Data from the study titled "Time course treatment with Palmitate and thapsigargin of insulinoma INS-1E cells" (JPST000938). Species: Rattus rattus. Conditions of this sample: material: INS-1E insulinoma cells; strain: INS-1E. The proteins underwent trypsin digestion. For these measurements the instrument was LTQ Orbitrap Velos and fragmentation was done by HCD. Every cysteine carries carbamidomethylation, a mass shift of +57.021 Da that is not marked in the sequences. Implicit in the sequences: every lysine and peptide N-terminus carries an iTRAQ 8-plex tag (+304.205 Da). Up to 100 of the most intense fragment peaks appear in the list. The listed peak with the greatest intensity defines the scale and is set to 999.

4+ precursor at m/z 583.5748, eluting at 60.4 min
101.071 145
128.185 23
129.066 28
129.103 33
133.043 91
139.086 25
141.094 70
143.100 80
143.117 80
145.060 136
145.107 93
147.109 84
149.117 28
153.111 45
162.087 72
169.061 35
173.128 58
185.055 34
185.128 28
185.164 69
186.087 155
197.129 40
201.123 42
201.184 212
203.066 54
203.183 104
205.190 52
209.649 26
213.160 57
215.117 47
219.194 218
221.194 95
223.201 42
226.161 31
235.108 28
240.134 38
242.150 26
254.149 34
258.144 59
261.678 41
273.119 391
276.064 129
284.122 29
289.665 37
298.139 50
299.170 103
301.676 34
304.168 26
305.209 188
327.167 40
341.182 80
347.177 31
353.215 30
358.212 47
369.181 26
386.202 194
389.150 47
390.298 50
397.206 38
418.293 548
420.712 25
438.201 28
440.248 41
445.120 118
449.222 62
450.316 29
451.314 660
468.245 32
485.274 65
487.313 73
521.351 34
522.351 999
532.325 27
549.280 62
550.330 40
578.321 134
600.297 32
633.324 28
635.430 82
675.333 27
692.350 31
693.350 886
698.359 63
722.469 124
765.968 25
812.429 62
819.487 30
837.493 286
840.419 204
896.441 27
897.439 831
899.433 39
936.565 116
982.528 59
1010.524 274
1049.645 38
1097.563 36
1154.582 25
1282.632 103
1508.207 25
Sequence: LCDFGISGQLVDSIAK, 0.99
Mods: only the fixed ones
Monoisotopic mass: 2330.2765 Da
Mass error: -2.8 ppm
Explained intensity: 72%
Bonds covered: 15 of 15
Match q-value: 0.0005
Protein match: mitogen-activated protein kinase kinase (Map2k4, A0ABK0L269)
Protein positions: 281-296
Residues whose order the peaks leave open: none
Fragment annotation:
ion	m/z
immonium Q	101.071
immonium C(cam)	133.043
int. SG	145.060
int. IS-CO	173.128
int. DS-H2O	185.055
int. IA	185.128
int. LV-CO	185.164
int. GQ	186.087
int. IS	201.123
int. DS	203.066
int. LV	213.160
y1^2	226.161
int. GIS-H2O	240.134
int. QL	242.150
int. GIS	258.144
y2^2	261.678
int. SGQ	273.119
int. CD	276.064
int. GQL	299.170
whole tag	305.209
int. ISGQ	386.202
a1	390.298
b1	418.293
y1	451.314
y2	522.351
a2	550.330
b2	578.321
y3	635.430
b3-H2O	675.333
b3	693.350
y4	722.469
a4	812.429
y5-H2O	819.487
y5	837.493
b4	840.419
b5	897.439
y6	936.565
a6	982.528
b6	1010.524
y7	1049.645
b7	1097.563
b8	1154.582
b9	1282.632